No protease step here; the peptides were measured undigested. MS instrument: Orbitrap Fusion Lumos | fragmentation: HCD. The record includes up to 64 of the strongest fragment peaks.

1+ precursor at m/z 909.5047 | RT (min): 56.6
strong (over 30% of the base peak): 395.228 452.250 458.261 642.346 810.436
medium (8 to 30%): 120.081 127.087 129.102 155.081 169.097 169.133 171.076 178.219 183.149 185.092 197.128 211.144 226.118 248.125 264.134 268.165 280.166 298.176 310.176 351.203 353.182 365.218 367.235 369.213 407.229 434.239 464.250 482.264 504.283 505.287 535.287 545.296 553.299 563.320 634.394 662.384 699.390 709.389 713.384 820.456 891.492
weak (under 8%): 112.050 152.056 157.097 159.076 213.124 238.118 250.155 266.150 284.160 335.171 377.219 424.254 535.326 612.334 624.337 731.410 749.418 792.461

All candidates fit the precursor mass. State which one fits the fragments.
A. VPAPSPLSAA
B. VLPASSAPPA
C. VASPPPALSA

Best fit: A
The counts of b and y ions that match are 13 for A, 3 for B and 4 for C.

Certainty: confident, 99%
Annotated peaks:
ion	m/z
PS-CO internal	157.10
SA internal	159.08
PA internal	169.10
a2	169.13
PL-CO internal	183.15
PS internal	185.09
b2	197.13
PL internal	211.14
y3	248.13
PAP internal	266.15
b3	268.17
SPL-H2O internal	280.17
SPL internal	298.18
PAPS internal	353.18
b4	365.22
PLSA internal	369.21
PSPL internal	395.23
a5	424.25
b5-H2O	434.24
b5	452.25
y5	458.26
PSPLS internal	482.26
y6	545.30
PSPLSA internal	553.30
PAPSPL internal	563.32
y7-H2O	624.34
a7	634.39
y7	642.35
b7	662.38
y8	713.38
b8-H2O	731.41
b8	749.42
a9	792.46
y9	810.44
b9	820.46
parent-H2O	891.49